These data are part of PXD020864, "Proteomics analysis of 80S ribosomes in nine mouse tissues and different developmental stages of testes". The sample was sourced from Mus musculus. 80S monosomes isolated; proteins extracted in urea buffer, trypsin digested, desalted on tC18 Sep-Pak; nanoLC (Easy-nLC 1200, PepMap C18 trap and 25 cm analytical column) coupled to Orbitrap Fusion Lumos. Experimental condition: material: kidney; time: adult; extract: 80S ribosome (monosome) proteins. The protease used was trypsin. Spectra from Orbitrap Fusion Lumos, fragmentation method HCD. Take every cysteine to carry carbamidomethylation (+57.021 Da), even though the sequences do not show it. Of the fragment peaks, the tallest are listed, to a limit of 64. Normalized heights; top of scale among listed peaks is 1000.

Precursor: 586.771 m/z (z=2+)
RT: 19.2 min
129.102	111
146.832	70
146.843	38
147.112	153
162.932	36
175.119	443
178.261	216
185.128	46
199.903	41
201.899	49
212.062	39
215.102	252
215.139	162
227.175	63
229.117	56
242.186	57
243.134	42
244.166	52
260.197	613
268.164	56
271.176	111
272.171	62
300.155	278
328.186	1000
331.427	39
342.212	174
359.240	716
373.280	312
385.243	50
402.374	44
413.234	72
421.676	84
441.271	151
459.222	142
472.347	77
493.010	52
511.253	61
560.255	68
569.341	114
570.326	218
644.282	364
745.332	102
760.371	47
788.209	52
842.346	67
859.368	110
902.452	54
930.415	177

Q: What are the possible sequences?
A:
1. ELANTPDCPR - 0.99

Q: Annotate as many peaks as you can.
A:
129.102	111 n/a
146.832	70 n/a
146.843	38 n/a
147.112	153 n/a
162.932	36 n/a
175.119	443 y1
178.261	216 n/a
185.128	46 n/a
199.903	41 n/a
201.899	49 n/a
212.062	39 n/a
215.102	252 n/a
215.139	162 a2
227.175	63 n/a
229.117	56 n/a
242.186	57 n/a
243.134	42 b2
244.166	52 n/a
260.197	613 n/a
268.164	56 n/a
271.176	111 n/a
272.171	62 y2
300.155	278 n/a
328.186	1000 n/a
331.427	39 n/a
342.212	174 n/a
359.240	716 n/a
373.280	312 n/a
385.243	50 n/a
402.374	44 n/a
413.234	72 n/a
421.676	84 y7-17^2
441.271	151 n/a
459.222	142 n/a
472.347	77 n/a
493.010	52 n/a
511.253	61 b5-18
560.255	68 n/a
569.341	114 n/a
570.326	218 n/a
644.282	364 y5
745.332	102 y6
760.371	47 n/a
788.209	52 n/a
842.346	67 y7-17
859.368	110 y7
902.452	54 n/a
930.415	177 y8

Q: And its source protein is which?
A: Phosphatidylinositol transfer protein beta isoform (Pitpnb, P53811), residues 180 to 189.

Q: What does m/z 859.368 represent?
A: The signal at m/z 859.368 corresponds to y7, namely the last 7 residues (NTPDCPR), charge 1+.

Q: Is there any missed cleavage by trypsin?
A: It has none.